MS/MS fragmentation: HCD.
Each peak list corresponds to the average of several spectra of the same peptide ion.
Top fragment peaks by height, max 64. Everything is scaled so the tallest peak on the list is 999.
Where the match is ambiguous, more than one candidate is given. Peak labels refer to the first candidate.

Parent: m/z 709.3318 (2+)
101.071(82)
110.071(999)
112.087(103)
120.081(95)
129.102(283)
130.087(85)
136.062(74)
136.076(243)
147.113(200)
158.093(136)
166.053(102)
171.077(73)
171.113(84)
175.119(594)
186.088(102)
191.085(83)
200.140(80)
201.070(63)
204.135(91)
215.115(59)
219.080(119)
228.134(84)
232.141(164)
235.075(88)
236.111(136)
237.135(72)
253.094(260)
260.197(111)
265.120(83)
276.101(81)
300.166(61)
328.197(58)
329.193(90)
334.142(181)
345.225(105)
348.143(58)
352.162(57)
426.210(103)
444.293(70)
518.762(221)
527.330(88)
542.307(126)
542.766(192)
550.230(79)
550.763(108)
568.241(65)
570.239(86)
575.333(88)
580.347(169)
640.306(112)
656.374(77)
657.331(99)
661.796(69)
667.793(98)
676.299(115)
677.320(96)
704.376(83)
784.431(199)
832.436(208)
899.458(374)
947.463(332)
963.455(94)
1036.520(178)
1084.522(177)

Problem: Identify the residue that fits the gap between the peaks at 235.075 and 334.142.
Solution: Here the gap is 99.067, a match for valine (V) with its residue mass of 99.068.

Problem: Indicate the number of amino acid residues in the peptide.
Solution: Its length is 12 residues.

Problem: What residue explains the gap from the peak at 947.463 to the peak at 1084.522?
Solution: gap=137.059; residue=histidine (H); residue mass=137.059

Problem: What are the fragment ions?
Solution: 101.071 (immonium Q) | 110.071 (immonium H) | 112.087 (immonium R-NH3) | 158.093 (y1-NH3) | 171.077 (b2-CH4SO) | 175.119 (y1) | 215.115 (y2-NH3) | 232.141 (y2) | 235.075 (b2) | 328.197 (y3-NH3) | 334.142 (b3) | 345.225 (y3) | 352.162 (VHD internal) | 444.293 (y4) | 542.766 (y9++) | 575.333 (y5) | 704.376 (y6) | 832.436 (y7) | 947.463 (y8) | 1084.522 (y9)

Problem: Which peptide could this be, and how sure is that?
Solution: M[Oxidation]SVHDQEMVIGR (0.99)

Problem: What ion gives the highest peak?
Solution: The m/z 110.071 peak is immonium H, meaning the immonium ion of histidine.

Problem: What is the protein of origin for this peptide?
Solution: Dye-decolorizing peroxidase YfeX (yfeX, P76536), residues 186 to 197.

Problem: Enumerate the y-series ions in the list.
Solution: y1, y2, y3, y4, y5, y6, y7, y8 and y9.

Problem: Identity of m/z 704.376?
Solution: At m/z 704.376 the ion is y6, which denotes the last 6 residues (EMVIGR), charge 1+.